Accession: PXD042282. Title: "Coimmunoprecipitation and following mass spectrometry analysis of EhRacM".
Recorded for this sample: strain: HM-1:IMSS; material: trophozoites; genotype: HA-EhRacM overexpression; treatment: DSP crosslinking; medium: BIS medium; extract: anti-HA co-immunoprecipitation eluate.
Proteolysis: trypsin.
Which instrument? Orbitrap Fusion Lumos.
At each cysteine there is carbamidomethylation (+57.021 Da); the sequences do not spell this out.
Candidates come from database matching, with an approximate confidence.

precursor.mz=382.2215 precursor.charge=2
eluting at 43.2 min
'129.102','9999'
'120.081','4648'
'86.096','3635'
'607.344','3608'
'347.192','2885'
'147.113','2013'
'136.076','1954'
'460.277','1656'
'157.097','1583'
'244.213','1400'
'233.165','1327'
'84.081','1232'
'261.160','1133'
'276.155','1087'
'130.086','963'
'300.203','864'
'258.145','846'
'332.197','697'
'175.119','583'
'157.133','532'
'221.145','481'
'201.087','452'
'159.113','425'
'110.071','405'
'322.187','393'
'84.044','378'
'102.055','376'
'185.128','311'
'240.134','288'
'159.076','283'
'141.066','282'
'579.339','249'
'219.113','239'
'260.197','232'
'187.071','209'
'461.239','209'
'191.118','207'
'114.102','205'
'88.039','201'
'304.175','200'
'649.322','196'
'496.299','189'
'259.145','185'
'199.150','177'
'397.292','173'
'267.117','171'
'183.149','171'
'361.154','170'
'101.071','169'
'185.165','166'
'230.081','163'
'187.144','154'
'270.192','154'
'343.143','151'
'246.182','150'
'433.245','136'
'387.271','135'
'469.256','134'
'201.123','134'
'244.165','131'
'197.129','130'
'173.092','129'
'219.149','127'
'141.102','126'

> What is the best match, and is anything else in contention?
#1 GVFLAEK 95%

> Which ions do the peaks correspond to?
84.044 is immonium E-H2O; 84.081 is immonium K-NH3; 86.096 is immonium L/I; 102.055 is immonium E; 120.081 is immonium F; 129.102 is a2; 130.086 is y1-NH3; 147.113 is y1; 157.097 is b2; 157.133 is internal LA-CO; 173.092 is internal AE-CO; 185.128 is internal LA; 201.087 is internal AE; 233.165 is internal FL-CO; 258.145 is y2-H2O; 261.160 is internal FL; 276.155 is y2; 304.175 is y5++; 332.197 is internal FLA; 347.192 is y3; 460.277 is y4; 461.239 is internal FLAE; 607.344 is y5

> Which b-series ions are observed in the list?
b2.

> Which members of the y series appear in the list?
y1, y2, y3, y4 and y5.

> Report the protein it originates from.
Tryptophanyl-tRNA synthetase (EHI_110680, C4LUB5), residues 57 to 63.